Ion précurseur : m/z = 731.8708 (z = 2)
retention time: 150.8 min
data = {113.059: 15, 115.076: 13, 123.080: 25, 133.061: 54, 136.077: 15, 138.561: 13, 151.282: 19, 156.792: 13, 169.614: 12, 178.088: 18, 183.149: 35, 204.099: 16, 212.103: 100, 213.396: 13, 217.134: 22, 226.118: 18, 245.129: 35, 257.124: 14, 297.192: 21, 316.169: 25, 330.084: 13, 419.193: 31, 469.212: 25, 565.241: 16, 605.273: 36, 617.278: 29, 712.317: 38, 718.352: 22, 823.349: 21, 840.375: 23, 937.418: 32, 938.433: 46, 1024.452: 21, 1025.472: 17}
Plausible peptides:
1. [Acetyl]-YVNWIQQTIAAN [40%]
Observed mass: 1461.727 Da
Marked peaks:
133.061  y1
136.077  Imm-Y
178.088  a1
204.099  y2
257.124  y3-H2O
419.193  b3
605.273  b4
718.352  b5

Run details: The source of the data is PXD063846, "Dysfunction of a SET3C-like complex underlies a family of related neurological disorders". The sample under study is from Mus musculus. Sample details: strain: Flp-In T-REx 293; material: cells; genotype: TBLR1 knockout; treatment: bait: wild-type TBLR1-mCherry. Cleavage enzyme: trypsin. Acquired with HCD fragmentation.